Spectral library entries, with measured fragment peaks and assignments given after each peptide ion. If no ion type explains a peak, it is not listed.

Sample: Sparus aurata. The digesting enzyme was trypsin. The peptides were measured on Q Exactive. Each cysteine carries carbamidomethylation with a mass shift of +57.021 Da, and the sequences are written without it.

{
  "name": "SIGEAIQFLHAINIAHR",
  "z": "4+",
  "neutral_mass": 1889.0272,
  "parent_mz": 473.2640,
  "peaks": [[157.133,134,"AI-CO internal"],[159.076,218,"GE-CO internal"],[173.128,999,"a2"],[175.118,112,"y1"],[185.127,55,"AI internal"],[187.070,302,"GE internal"],[201.122,133,"b2"],[209.102,49,"HA internal"],[242.148,53,"IQ internal"],[248.138,28,"QF-CO internal"],[251.148,30,"LH internal"],[258.107,174,"GEA internal"],[276.133,27,"QF internal"],[312.176,60,"y2"],[313.185,57,"AIQ internal"],[383.212,93,"y3"],[389.216,49,"y7-NH3++"],[466.262,150,"y8++"],[496.296,38,"y4"],[522.803,42,"y9++"],[596.339,70,"y10++"],[610.339,112,"y5"],[651.857,162,"y11-NH3++"],[660.366,54,"y11++"],[716.910,45,"y12++"],[717.415,52,"y12++ M+1"],[723.421,141,"y6"],[752.427,84,"y13++"],[794.458,218,"y7"],[931.516,165,"y8"],[1044.598,65,"y9"],[1191.664,27,"y10"],[1192.671,33,"y10 M+1"]]
}
Estimated confidence: almost certain

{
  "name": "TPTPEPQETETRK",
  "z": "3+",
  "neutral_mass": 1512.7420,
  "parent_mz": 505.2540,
  "peaks": [[129.103,205,"y1-H2O"],[147.113,170,"y1"],[171.113,708,"a2"],[181.097,142,"b2-H2O"],[199.108,976,"b2"],[226.119,260,"PQ internal"],[227.103,254,"PE internal"],[300.156,157,"b3"],[373.196,121,"y6-H2O++"],[404.261,307,"y3"],[494.757,999,"y8++"],[526.252,283,"b5"],[533.305,305,"y4"],[550.274,134,"y9-H2O++"],[550.773,178,"y9-H2O++ M+1"],[607.805,502,"y10++"],[634.353,426,"y5"],[658.328,330,"y11++"],[763.396,361,"y6"],[988.508,453,"y8"]]
}
Estimated confidence: almost certain

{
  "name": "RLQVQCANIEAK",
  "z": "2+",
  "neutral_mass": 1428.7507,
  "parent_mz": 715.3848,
  "peaks": [[101.071,210,"imm. Q"],[102.055,249,"imm. E"],[129.102,999,"y1-H2O"],[130.086,452,"y1-NH3"],[147.112,746,"y1"],[200.138,279,"y2-H2O"],[218.148,758,"y2"],[329.179,245,"y3-H2O"],[347.190,185,"y3"],[485.745,224,"b8++"],[497.315,185,"b4"],[542.287,305,"b9++"],[625.375,258,"b5"],[706.871,182,"p-NH3++"],[856.444,275,"b7"],[970.484,681,"b8"],[1055.570,281,"a9"],[1083.567,202,"b9"],[1212.611,538,"b10"],[1283.648,226,"b11"]]
}
Estimated confidence: almost certain

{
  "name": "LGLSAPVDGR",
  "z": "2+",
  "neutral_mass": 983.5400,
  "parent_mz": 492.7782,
  "peaks": [[70.066,161,"imm. P"],[72.081,178,"imm. V"],[86.097,999,"imm. L/I"],[88.040,31,"imm. D"],[143.117,30,"a2"],[158.092,48,"y1-NH3"],[171.112,69,"b2"],[173.128,49,"LS-CO internal"],[175.118,119,"y1"],[183.112,42,"LS-H2O internal"],[201.122,48,"LS internal"],[232.139,113,"y2"],[272.147,39,"y5++"],[543.286,159,"y5"],[614.322,51,"y6"],[701.354,105,"y7"],[871.461,34,"y9"]]
}
Estimated confidence: almost certain

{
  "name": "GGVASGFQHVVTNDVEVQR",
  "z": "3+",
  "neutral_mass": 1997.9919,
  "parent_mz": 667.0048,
  "peaks": [[171.112,184,"VA internal"],[175.118,368,"y1"],[186.123,211,"a3"],[201.122,288,"VT internal"],[214.117,845,"b3"],[274.117,283,"SGF-H2O internal"],[292.128,594,"SGF internal"],[402.243,236,"y3"],[531.286,354,"y4"],[630.354,380,"y5"],[648.336,210,"y11++"],[745.379,233,"y6"],[814.412,177,"y14++"],[857.923,425,"y15++"],[859.424,343,"y7"],[893.442,469,"y16++"],[960.469,729,"y8"],[1059.537,999,"y9"],[1158.606,477,"y10"],[1295.663,247,"y11"]]
}
Estimated confidence: almost certain